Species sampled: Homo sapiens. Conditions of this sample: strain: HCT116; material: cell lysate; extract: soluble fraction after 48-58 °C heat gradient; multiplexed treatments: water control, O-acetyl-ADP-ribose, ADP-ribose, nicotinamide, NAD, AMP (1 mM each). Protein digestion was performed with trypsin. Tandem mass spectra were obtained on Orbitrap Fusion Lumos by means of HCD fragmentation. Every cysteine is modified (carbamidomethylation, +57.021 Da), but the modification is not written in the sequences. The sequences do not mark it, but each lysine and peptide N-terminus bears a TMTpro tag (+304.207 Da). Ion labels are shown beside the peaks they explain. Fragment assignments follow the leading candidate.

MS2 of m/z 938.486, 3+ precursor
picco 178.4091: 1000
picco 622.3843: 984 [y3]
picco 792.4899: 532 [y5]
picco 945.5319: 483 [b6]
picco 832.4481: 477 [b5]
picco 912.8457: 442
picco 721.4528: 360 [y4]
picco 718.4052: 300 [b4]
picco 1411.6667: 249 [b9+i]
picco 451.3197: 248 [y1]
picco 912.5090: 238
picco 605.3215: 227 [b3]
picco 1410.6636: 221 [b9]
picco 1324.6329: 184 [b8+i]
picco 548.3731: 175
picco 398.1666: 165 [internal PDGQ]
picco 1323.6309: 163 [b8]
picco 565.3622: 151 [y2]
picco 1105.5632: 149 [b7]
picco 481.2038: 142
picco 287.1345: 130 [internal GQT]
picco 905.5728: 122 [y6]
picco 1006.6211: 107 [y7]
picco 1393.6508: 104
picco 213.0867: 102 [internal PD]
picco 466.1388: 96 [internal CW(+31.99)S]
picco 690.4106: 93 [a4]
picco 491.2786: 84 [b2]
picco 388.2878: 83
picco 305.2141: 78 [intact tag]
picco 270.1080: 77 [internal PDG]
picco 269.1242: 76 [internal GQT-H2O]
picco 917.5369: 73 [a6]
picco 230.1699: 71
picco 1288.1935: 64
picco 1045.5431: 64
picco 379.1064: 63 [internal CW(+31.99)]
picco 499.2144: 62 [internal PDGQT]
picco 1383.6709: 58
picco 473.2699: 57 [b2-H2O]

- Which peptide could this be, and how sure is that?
  1. GENINICW(+31.99)SPDGQTIAVGNK [high, 90%]

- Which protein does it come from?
  THO complex subunit 3 (THOC3, Q96J01), residues 142 to 161.